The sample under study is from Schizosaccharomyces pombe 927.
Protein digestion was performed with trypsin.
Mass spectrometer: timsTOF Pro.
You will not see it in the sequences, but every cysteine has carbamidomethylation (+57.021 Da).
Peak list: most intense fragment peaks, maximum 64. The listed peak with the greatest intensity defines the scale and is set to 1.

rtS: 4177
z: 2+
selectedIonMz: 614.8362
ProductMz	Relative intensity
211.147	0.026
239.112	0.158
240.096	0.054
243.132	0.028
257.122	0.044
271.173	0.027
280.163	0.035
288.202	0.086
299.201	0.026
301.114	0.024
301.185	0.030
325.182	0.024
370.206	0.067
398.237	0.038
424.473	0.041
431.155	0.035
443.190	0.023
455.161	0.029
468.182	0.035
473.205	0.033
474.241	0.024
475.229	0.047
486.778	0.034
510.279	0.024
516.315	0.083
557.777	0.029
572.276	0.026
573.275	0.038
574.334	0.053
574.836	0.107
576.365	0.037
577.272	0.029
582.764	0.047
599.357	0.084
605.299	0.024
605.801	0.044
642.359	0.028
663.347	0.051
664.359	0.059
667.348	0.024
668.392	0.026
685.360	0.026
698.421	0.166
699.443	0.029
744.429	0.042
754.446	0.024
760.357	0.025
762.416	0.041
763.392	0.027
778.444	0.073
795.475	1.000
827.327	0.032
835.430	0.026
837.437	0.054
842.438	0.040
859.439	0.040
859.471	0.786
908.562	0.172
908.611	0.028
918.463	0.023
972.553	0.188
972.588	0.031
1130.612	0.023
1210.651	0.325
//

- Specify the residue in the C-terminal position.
  R = arginine.

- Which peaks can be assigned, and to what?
  288.20 -> y2, 516.32 -> y4, 663.35 -> y5, 762.42 -> y6, 859.47 -> y7, 972.55 -> y8, 486.78 -> y8^2+, 257.12 -> b2, 370.21 -> b3, 271.17 -> y2-NH3, 698.42 -> y6-CH4SO, 842.44 -> y7-NH3, 239.11 -> b2-H2O, 240.10 -> b2-NH3, 572.28 -> int PVM[Oxidation]LD, 685.36 -> int PVM[Oxidation]LDL

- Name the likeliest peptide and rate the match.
  QQIPVM[Oxidation]LDLR
Conf.: 0.99

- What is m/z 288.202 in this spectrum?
  m/z 288.202 is labelled y2, which refers to the last 2 residues (LR), charge 1+.

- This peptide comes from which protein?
  Atypical kinase COQ8, mitochondrial (coq8, Q92338), residues 557 to 566.

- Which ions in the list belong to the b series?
  b2 and b3.

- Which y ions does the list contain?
  y2, y4, y5, y6, y7 and y8.